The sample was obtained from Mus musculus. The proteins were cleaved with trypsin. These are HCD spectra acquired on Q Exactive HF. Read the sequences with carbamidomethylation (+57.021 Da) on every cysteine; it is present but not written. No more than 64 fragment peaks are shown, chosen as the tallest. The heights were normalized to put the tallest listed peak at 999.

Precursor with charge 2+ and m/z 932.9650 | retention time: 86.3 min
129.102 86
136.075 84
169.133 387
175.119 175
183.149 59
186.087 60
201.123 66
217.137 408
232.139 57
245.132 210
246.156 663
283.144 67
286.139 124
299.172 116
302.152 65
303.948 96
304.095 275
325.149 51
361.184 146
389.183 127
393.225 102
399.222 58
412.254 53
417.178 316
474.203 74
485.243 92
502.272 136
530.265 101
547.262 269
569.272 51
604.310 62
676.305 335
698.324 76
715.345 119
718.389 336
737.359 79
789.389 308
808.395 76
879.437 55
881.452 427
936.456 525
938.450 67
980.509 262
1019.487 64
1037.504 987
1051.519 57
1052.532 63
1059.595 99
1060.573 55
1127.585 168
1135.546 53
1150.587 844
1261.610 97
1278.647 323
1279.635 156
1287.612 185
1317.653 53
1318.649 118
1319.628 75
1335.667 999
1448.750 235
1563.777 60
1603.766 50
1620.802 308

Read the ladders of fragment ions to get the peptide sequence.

The neutral mass calculated from the precursor m/z 932.9650 and charge 2+ is 1863.915 Da.

y ladder, starting at 19.018 for water plus a proton, read from the C-terminus:
y1 175.119: +156.101 = R
y2 246.156: +71.037 = A
y3 361.184: +115.028 = D
y4 547.262: +186.078 = W
y5 676.305: +129.043 = E
y6 789.389: +113.084 = L/I
y7 936.456: +147.067 = F
y8 1037.504: +101.048 = T
y9 1150.587: +113.083 = L/I
y10 1278.647: +128.060 = Q
y11 1335.667: +57.020 = G
y12 1448.750: +113.083 = L/I
y13 1563.777: +115.027 = D
y14 1620.802: +57.025 = G
The gap from the last y ion to the whole peptide (MH+) is 244.12, which corresponds to possibly F + P, or L/I + M

b series, N-terminal residue first, counted from a proton (1.007):
b2 245.132: +244.125 = possibly F + P, or L/I + M
b3 302.152: +57.020 = G
b4 417.178: +115.026 = D
b5 530.265: +113.087 = L/I
b7 715.345: +185.080 = possibly A + N, or G + Q

Combined: <244.125>GDLGQLTFLEWDAR. These steps give only the mass of each gap. Each L may be isoleucine.

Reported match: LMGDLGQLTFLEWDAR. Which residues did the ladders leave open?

- LM: calculated 244.125, observed 244.125
Whole peptide: calculated 1863.919 Da, measured 1863.915.

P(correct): 99%
Peak identities:
y1: 175.12
internal-GQ: 186.09
a2: 217.14
b2: 245.13
y2: 246.16
internal-GDL: 286.14
internal-LGQ: 299.17
b3: 302.15
internal-MGD: 304.10
y3: 361.18
a4: 389.18
internal-LGQL: 412.25
b4: 417.18
a5: 502.27
b5: 530.27
y4: 547.26
b6-H2O: 569.27
y5: 676.31
b7-NH3: 698.32
b7: 715.35
y6: 789.39
y7: 936.46
y8-H2O: 1019.49
y8: 1037.50
y9: 1150.59
y10-NH3: 1261.61
y10: 1278.65
y11-H2O: 1317.65
y11: 1335.67
y12: 1448.75
y13: 1563.78
y14-NH3: 1603.77
y14: 1620.80